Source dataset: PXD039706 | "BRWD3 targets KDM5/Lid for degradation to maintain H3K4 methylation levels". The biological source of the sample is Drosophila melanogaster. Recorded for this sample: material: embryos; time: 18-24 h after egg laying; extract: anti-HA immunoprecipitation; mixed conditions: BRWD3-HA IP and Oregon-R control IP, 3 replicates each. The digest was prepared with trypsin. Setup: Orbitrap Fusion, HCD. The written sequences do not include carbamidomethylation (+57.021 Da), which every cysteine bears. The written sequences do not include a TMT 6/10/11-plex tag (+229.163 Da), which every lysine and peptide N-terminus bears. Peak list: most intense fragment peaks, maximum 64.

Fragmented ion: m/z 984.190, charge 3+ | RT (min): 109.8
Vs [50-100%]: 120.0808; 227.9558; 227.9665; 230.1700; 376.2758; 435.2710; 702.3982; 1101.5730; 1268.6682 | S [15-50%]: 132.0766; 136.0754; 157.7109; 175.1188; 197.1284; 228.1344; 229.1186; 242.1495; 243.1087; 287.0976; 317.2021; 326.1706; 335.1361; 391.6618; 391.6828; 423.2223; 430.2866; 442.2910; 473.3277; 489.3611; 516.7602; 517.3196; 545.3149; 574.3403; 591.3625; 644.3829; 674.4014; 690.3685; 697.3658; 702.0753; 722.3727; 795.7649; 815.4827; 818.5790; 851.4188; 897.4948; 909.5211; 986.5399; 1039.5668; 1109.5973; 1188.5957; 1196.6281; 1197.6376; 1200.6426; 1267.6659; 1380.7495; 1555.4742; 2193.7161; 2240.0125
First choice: SISGQLNGDVNQQIASAEVIFDIFR
Probability: 0.99
Monoisotopic mass: 2949.5399 Da
Share of listed intensity explained: 49%
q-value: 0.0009
Protein's organism: Drosophila melanogaster
Precursor neutral mass: 2949.548 Da
Residues whose order the peaks leave open: N7-G8, N11-Q13, A17-E18, V19-I20, F21-D22, I23-F24
Peaks accounted for: 702.3982 [b5], 230.1700 [cleaved tag], 1101.5730 [b9], 120.0808 [immonium F], 435.2710 [y3], 1268.6682 [y11 M+1], 175.1188 [y1], 815.4827 [b6], 1267.6659 [y11], 1380.7495 [y12], 697.3658 [y5], 674.4014 [a5], 430.2866 [b2], 574.3403 [b4], 1196.6281 [y10], 1200.6426 [b10], 517.3196 [b3], 317.2021 [b1], 909.5211 [y7], 1109.5973 [y9], 986.5399 [b8], 287.0976 [int. NGD]